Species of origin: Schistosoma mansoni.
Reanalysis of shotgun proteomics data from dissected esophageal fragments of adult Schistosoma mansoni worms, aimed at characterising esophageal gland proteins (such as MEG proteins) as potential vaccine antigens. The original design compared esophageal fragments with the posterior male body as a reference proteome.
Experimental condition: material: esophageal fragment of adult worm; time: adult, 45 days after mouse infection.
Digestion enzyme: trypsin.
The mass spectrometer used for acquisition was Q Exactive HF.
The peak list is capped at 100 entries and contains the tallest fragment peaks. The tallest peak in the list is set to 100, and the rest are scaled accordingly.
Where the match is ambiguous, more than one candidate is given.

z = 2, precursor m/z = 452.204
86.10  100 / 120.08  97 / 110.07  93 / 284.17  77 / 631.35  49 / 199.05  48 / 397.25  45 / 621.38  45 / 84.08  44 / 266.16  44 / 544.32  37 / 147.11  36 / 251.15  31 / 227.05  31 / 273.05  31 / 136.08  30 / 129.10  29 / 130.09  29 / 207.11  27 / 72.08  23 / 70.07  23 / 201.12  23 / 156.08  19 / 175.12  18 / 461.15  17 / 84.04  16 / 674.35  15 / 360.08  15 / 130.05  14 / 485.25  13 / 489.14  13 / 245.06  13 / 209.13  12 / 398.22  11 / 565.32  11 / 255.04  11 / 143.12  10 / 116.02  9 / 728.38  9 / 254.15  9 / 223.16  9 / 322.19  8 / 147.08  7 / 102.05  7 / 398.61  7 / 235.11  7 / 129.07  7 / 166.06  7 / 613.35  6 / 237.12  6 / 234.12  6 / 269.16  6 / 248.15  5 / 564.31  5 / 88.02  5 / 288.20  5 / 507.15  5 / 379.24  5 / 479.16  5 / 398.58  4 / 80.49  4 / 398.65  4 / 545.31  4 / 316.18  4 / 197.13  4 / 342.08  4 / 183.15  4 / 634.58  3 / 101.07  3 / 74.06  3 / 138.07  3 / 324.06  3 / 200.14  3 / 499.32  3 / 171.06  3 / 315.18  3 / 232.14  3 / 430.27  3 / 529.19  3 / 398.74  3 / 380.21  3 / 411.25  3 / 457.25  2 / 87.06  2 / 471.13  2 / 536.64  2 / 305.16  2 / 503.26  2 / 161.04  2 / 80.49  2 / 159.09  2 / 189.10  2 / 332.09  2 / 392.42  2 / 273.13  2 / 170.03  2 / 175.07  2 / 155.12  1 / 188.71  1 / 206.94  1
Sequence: C(+39.99)ESFIHK, medium
Neutral mass: 902.393 Da
Fragment assignments: 84.04 is imm(E-H2O), 84.08 is imm(K-NH3), 86.10 is imm(L/I), 102.05 is imm(E), 110.07 is imm(H), 116.02 is a1, 120.08 is imm(F), 129.10 is y1-H2O, 130.09 is y1-NH3, 147.11 is y1, 207.11 is internal SF-CO, 223.16 is internal IH-CO, 235.11 is internal SF, 245.06 is a2, 251.15 is internal IH, 255.04 is b2-H2O, 266.16 is y2-H2O, 273.05 is b2, 284.17 is y2, 316.18 is y5 2+, 332.09 is a3, 342.08 is b3-H2O, 360.08 is b3, 379.24 is y3-H2O, 397.25 is y3, 398.22 is internal FIH, 479.16 is a4, 485.25 is internal SFIH, 489.14 is b4-H2O, 507.15 is b4, 544.32 is y4, 613.35 is y5-H2O, 631.35 is y5